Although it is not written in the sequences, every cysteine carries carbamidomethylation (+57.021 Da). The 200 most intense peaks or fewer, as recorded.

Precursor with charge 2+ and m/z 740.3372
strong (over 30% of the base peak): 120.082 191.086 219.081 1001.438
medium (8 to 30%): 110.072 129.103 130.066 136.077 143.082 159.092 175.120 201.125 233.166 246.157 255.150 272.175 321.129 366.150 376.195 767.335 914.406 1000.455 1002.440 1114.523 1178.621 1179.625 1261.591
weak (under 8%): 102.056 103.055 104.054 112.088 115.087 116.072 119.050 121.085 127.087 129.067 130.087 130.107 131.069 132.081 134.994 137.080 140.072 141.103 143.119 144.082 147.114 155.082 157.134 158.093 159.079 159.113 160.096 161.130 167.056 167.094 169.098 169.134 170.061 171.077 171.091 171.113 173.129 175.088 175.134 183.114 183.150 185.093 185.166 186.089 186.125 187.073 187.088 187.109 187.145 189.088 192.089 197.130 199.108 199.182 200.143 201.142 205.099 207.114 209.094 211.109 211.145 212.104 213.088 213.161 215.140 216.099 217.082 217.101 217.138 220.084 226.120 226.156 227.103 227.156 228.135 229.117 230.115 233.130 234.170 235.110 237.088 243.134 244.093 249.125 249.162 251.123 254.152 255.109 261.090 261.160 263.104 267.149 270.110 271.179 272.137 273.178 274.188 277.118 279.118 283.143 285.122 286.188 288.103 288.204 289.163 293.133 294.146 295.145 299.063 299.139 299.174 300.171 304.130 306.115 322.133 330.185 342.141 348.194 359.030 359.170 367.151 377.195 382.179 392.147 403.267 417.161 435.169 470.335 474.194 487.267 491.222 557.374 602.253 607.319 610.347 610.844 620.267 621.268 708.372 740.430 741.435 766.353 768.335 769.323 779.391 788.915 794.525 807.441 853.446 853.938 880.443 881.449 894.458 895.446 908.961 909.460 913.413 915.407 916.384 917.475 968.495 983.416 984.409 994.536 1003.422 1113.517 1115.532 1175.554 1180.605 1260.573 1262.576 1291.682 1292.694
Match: SMFISFFEN[Deamidated]SNR (0.98)
PTMs: deamidation on N9
Monoisotopic mass: 1478.6500 Da
Explained intensity: 49%
Bond coverage: 10 of 11
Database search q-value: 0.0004
Measured neutral mass: 1478.660 Da
Assignments: 175.12 = y1, 289.16 = y2, 376.20 = y3, 491.22 = y4, 620.27 = y5, 767.34 = y6, 914.41 = y7, 1001.44 = y8, 1114.52 = y9, 1261.59 = y10, 219.08 = b2, 366.15 = b3, 158.09 = y1-NH3, 272.14 = y2-NH3, 359.17 = y3-NH3, 474.19 = y4-NH3, 602.25 = y5-H2O, 191.09 = a2, 173.13 = int IS-CO, 183.11 = int IS-H2O, 201.13 = int IS, 207.11 = int SF-CO, 233.17 = int FI-CO, 235.11 = int SF, 249.13 = int FE-CO, 251.12 = int MF-CO, 261.16 = int FI, 267.15 = int FF-CO, 277.12 = int FE, 279.12 = int MF, 295.15 = int FF, 330.19 = int FIS-H2O, 348.19 = int FIS, 382.18 = int SFF, 392.15 = int FEN[Deamidated], 102.06 = immonium E, 104.05 = immonium M, 112.09 = immonium R-NH3, 120.08 = immonium F, 121.09 = immonium F isotope, 192.09 = a2 isotope, 220.08 = b2 isotope, 234.17 = int FI-CO isotope, 367.15 = b3 isotope, 377.20 = y3 isotope, 621.27 = y5 isotope, 768.34 = y6 isotope, 915.41 = y7 isotope, 1002.44 = y8 isotope, 1115.53 = y9 isotope

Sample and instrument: Organisms in this study: Candidatus Kuenenia stuttgartensis and Candidatus Brocadia sapporoensis. Recorded for this sample: material: enrichment culture biomass. Protease for the digest: trypsin. Spectra from Q Exactive, fragmentation method HCD.